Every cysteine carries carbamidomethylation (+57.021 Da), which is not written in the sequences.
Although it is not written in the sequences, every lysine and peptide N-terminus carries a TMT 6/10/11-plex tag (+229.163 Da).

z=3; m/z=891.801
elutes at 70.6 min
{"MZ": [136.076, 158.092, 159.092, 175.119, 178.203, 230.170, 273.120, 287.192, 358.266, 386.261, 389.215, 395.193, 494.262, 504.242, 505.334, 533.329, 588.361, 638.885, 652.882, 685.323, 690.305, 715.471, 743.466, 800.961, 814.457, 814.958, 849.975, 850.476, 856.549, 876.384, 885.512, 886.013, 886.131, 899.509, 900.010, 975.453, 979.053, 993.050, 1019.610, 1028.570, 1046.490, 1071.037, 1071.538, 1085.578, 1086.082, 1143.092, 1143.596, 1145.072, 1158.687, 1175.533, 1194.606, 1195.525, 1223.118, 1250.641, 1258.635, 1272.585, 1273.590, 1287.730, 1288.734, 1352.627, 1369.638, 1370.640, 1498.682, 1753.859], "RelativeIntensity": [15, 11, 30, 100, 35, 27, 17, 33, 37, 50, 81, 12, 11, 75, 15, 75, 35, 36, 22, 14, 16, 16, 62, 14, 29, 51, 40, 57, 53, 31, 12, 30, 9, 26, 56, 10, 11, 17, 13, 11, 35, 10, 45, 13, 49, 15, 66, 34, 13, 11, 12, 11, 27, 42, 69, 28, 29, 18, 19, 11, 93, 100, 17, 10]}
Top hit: GVFPLLYREPPEAVWADDVDR
Match probability: 99%
Runners-up: none
Matched intensity: 71%; From protein: Pyruvate kinase PKLR (Pklr, P53657); Measured neutral mass: 2672.381 Da; Residues the ladder does not order: P4-L5, A16-D17, V19-D20
Fragment annotation: {"136.076": "imm(Y)", "158.092": "y1-17", "159.092": "imm(W)", "175.119": "y1", "230.170": "whole tag", "273.120": "y2-17", "287.192": "b1", "358.266": "a2", "386.261": "b2", "389.215": "y3", "395.193": "int(PPEA)", "494.262": "int(PPEAV)", "504.242": "y4", "505.334": "a3", "533.329": "b3", "588.361": "b8(2+)", "652.882": "b9(2+)", "685.323": "y12(2+)", "690.305": "y6", "715.471": "a5", "743.466": "b5", "814.457": "b12(2+)", "814.958": "b12(2+) iso1", "849.975": "b13(2+)", "850.476": "b13(2+) iso1", "856.549": "b6", "876.384": "y7", "886.131": "precursor-17(3+)", "899.509": "b14(2+)", "975.453": "y8", "1019.610": "b7", "1046.490": "y9", "1071.037": "y18(2+)", "1085.578": "b17(2+)", "1143.092": "b18(2+)", "1158.687": "b8-17", "1175.533": "y10", "1272.585": "y11", "1273.590": "y11 iso1", "1287.730": "b9-17", "1288.734": "b9-17 iso1", "1369.638": "y12", "1370.640": "y12 iso1", "1498.682": "y13"}

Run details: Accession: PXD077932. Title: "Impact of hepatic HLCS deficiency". The sample material stems from Mus musculus. Sample conditions: run type: fraction series; material: liver; genotype: Hlcs floxed; time: 24 h fasted; tmt mix: eGFP-injected control and iCre-injected Hlcs liver knockout; fraction: 8. The peptides result from digestion with trypsin. The measurements used Orbitrap Fusion Lumos as the mass spectrometer and HCD for fragmentation.